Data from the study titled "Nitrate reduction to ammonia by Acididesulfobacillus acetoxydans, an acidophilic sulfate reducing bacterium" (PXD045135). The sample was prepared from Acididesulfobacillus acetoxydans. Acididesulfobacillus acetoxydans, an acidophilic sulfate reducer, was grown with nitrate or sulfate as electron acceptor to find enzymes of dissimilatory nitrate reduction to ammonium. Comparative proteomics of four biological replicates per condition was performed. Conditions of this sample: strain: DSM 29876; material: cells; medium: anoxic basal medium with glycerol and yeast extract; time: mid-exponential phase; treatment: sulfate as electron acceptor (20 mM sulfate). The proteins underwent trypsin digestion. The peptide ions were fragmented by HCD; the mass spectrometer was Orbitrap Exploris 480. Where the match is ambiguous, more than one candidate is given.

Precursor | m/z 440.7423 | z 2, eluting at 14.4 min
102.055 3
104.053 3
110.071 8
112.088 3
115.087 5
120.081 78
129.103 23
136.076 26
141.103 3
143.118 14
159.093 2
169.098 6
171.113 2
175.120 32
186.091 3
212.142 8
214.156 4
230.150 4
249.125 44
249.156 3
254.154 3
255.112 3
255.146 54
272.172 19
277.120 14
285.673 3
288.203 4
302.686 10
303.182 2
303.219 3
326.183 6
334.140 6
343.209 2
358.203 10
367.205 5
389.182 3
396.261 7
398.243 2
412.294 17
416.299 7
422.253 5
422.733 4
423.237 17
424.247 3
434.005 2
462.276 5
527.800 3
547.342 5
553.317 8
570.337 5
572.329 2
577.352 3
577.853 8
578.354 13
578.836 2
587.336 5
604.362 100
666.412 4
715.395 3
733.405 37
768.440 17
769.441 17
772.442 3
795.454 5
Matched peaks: 102.06 imm(E) | 104.05 imm(M) | 112.09 imm(R-NH3) | 120.08 imm(F) | 175.12 y1 | 249.13 a2 | 277.12 b2 | 302.69 y5²⁺ | 303.22 y2 | 334.14 b3 | 358.20 y6-H2O²⁺ | 367.21 y6²⁺ | 416.30 y3 | 547.34 y4 | 587.34 y5-NH3 | 604.36 y5 | 715.40 y6-H2O | 733.41 y6
Best match: FEGMIKR (99%)
Calculated monoisotopic mass: 879.4637 Da
Precursor mass error: +7.2 ppm
Cleavages seen: 6 of 6
From protein: Large ribosomal subunit protein uL3 (rplC, A0A8S0WWA4)
Cleavage: one end was not made by the enzyme
Residues whose order the peaks leave open: none